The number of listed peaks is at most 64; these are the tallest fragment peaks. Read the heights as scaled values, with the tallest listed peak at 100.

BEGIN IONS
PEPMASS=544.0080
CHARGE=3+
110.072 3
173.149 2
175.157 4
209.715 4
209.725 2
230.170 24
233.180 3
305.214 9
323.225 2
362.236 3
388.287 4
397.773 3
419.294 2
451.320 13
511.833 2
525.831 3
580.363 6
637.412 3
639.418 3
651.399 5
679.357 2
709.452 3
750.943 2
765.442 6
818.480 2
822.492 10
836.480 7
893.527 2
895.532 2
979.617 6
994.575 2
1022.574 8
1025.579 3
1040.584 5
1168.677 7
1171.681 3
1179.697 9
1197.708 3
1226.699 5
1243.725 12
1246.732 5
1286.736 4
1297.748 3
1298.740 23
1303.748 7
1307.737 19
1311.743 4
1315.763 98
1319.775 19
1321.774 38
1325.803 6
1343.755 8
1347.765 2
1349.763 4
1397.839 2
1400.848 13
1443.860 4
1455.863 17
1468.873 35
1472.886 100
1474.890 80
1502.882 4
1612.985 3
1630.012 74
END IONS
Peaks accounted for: 305.214 -> cleaved tag, 362.236 -> b1+, 397.773 -> b2++, 451.320 -> y1+, 525.831 -> b5++, 580.363 -> y2+, 651.399 -> y3+, 765.442 -> y4+, 836.480 -> y5+, 979.617 -> b4+, 1179.697 -> b6+, 1630.012 -> precursor+
Proposed sequence: [TMTpro]-GK[TMTpro]ANAEK[TMTpro]
ID confidence: fairly confident, 90%
Other candidates: none found
Modifications: a TMTpro tag on the N-terminus, a TMTpro tag on K2 and a TMTpro tag on K7; Mass error: -0.6 ppm; Intensity explained: 19%; Bonds covered: 6 of 6; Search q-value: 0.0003

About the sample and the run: Sample organism: Python bivittatus. Sample details: material: heart ventricle tissue; mixed: pooled feeding timepoints (TMT multiplex). Digestion enzyme: trypsin. Spectra from Q Exactive HF-X. Where isotope peaks gave a fragment's charge, it was converted to its singly charged m/z.